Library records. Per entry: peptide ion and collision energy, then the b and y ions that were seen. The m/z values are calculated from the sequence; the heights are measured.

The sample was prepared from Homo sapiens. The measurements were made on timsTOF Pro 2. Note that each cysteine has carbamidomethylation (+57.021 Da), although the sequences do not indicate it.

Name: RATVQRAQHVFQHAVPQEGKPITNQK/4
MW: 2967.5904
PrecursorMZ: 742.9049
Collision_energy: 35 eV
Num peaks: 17
414.751 5 y7++
490.262 22 y4
524.792 71 b9++
574.326 46 b10++
620.338 100 y11++
647.860 44 b11++
669.872 13 y12++
700.399 37 y6
711.889 91 b12++
780.419 67 b13++
815.937 52 b14++
828.494 45 y7
865.471 76 b15++
885.515 39 y8
1014.558 20 y9
1142.616 14 y10
1239.669 58 y11

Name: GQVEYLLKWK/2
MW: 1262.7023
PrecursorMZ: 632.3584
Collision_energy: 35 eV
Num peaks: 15
186.087 18 b2
285.156 8 b3
333.192 43 y2
414.198 23 b4
461.287 100 y3
574.371 61 y4
577.262 22 b5
687.455 44 y5
690.346 25 b6
803.430 21 b7
850.519 80 y6
979.561 76 y7
1078.630 100 y8
1117.604 11 b9
1206.688 8 y9

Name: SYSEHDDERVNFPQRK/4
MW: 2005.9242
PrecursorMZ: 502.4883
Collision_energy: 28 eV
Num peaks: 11
522.807 17 y8++
528.325 24 y4
587.328 100 y9++
604.236 28 b5
644.841 32 y10++
675.394 16 y5
702.355 16 y11++
719.263 3 b6
740.310 38 b12++
770.884 33 y12++
835.406 31 y13++

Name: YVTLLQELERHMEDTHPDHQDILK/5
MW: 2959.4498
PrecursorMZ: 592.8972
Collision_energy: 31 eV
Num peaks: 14
260.197 44 y2
263.139 40 b2
377.216 61 y6++
483.256 62 y8++
488.308 32 y4
551.786 39 y9++
602.309 100 y10++
616.366 27 y5
753.425 55 y6
757.395 26 b12++
847.456 24 b7
858.394 16 y14++
929.954 4 b15++
965.505 64 y8

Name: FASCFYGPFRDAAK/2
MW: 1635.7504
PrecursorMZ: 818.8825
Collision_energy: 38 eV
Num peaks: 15
289.187 61 y3
306.145 46 b3
404.214 32 y4
466.175 100 b4
560.315 59 y5
613.244 32 b5
707.383 52 y6
804.436 54 y7
833.329 53 b7
861.458 61 y8
1024.521 47 y9
1171.589 22 y10
1331.620 37 y11
1348.578 20 b11
1419.615 32 b12

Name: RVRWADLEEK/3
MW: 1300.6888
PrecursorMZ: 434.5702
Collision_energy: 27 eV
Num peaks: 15
206.643 58 b3++
276.155 28 y2
335.201 31 b5++
392.714 87 b6++
405.198 35 y3
449.256 55 b7++
513.778 93 b8++
518.282 39 y4
523.767 42 y8++
578.299 100 b9++
633.309 39 y5
669.394 29 b5
704.346 29 y6
890.425 31 y7
1026.548 18 b8

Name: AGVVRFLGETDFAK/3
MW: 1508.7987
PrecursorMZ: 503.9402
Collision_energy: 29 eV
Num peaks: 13
480.245 51 y4
483.304 38 b5
581.293 70 y5
592.309 63 y10++
630.372 59 b6
641.843 63 y11++
691.377 66 y12++
710.336 33 y6
719.888 93 y13++
743.456 63 b7
767.357 100 y7
880.441 27 y8
929.520 46 b9

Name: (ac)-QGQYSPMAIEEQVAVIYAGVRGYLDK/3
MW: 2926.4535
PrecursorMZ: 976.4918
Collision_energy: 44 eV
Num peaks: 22
262.140 60 y2
375.224 43 y3
454.253 66 y8++
489.772 58 y9++
519.220 26 b4
538.287 6 y4
571.304 90 y10++
595.309 37 y5
627.846 76 y11++
677.380 18 y12++
712.898 100 y13++
751.410 19 y6
850.478 29 y7
907.500 43 y8
955.505 86 y17++
978.537 83 y9
1012.047 28 y18++
1047.565 52 y19++
1141.600 79 y10
1254.684 31 y11
1353.753 31 y12
1424.790 33 y13

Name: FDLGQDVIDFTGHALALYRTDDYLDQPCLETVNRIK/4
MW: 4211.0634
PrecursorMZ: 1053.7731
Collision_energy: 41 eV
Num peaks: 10
561.267 100 b5
629.409 75 y5
676.294 69 b6
775.362 68 b7
859.500 59 y7
888.446 48 b8
1003.473 64 b9
1150.542 59 b10
1232.593 54 b22++
1292.147 79 y21++

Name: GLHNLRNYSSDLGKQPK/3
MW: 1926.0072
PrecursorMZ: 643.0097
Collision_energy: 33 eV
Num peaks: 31
244.166 43 y2
308.172 40 b3
335.716 68 y6++
346.204 47 b6++
372.224 48 y3
393.229 40 y7++
403.225 60 b7++
422.215 4 b4
484.757 74 b8++
528.273 100 b9++
535.299 11 b5
557.341 60 y5
571.789 59 b10++
629.302 53 b11++
670.425 30 y6
685.844 42 b12++
691.400 45 b6
696.865 50 y12++
714.355 58 b13++
753.407 83 y13++
778.402 52 b14++
785.452 52 y7
805.443 20 b7
810.429 58 y14++
842.432 69 b15++
872.484 38 y8
878.958 64 y15++
959.516 43 y9
1055.538 15 b9
1142.570 4 b10
1370.681 41 b12

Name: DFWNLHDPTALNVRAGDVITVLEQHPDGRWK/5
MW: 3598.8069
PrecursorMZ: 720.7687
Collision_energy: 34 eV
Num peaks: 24
333.192 23 y2
379.701 46 y6++
448.230 100 y7++
449.182 63 b3
464.701 9 b7++
576.781 23 y9++
633.323 51 y10++
661.342 43 y5
676.309 38 b5
682.857 67 y11++
733.381 60 y12++
758.394 89 y6
789.923 56 y13++
813.368 34 b6
840.418 32 b14++
895.453 33 y7
928.395 40 b7
961.961 43 b17++
1011.495 38 b18++
1068.037 25 b19++
1118.561 29 b20++
1126.495 20 b9
1152.554 24 y9
1197.532 32 b10